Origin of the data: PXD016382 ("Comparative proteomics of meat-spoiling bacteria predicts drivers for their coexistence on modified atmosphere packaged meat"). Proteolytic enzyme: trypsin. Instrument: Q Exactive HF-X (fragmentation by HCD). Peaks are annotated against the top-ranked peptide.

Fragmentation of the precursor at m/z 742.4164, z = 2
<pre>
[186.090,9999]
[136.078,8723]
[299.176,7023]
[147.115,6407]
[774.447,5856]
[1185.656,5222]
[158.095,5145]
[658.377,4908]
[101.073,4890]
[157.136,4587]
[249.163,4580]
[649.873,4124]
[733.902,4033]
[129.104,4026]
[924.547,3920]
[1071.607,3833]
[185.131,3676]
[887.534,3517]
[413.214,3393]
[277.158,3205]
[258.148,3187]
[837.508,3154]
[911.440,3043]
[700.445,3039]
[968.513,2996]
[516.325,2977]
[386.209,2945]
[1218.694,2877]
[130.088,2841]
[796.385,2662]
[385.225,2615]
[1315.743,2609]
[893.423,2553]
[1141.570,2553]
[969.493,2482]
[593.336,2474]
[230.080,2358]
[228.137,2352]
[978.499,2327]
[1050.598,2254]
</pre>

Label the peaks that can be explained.
147.115 (y1), 516.325 (y4), 700.445 (y6), 837.508 (y7), 924.547 (y8), 1071.607 (y9), 1185.656 (y10), 593.336 (y10++), 649.873 (y11++), 186.090 (b2), 299.176 (b3), 968.513 (b9), 129.104 (y1-H2O), 130.088 (y1-NH3), 258.148 (y2-NH3), 385.225 (y3-H2O), 386.209 (y3-NH3), 158.095 (a2), 733.902 (precursor-NH3++), 228.137 (internal-LN), 101.073 (immonium Q)

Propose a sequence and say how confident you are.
{"NALNFSHALLQQK": "99%"}
Apparently also in the isolation window: LAQSEGHTSPPAYLNEGTLLK [z=3] - 185.131 (b2), 774.447 (y7), 887.534 (y8), 911.440 (b9), 1050.598 (y9), 1218.694 (y11), 1315.743 (y12)